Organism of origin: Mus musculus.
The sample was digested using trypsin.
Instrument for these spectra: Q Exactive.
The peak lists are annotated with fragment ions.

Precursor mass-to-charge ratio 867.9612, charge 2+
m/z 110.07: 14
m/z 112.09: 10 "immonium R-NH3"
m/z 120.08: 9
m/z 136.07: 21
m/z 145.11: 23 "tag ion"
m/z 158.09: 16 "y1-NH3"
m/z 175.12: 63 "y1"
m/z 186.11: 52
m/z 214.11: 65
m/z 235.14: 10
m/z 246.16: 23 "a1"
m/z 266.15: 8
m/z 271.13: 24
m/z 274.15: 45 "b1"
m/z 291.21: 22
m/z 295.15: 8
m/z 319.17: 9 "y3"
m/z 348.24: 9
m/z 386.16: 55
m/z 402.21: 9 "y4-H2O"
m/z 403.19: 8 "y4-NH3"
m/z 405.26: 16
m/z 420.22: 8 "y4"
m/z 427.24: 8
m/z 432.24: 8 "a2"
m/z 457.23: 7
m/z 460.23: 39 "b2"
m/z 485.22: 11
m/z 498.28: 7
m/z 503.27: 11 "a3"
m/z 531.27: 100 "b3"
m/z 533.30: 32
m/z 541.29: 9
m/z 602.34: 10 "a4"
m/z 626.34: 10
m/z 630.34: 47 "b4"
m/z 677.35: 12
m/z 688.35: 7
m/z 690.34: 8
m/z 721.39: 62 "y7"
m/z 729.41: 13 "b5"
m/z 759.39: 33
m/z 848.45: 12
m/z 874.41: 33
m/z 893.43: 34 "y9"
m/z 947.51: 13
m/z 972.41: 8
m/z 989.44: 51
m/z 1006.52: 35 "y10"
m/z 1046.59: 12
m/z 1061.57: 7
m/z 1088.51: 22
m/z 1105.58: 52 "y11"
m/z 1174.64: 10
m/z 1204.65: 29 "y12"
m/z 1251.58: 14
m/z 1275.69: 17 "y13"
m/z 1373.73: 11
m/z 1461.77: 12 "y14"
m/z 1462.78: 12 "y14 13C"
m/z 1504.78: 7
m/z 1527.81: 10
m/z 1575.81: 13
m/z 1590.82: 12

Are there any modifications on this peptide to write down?
Affirmative: an iTRAQ 4-plex tag on the N-terminus.

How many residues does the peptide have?
It has 15 residues.

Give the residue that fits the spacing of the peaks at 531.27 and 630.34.
The two peaks differ by 99.07; this matches valine (V), residue mass 99.07.

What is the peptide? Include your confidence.
  (itraq4)-EWAVVLGDTTVTSGR [high]

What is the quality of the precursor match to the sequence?
The mass error is +0.5 ppm, as the calculated m/z is 867.9608.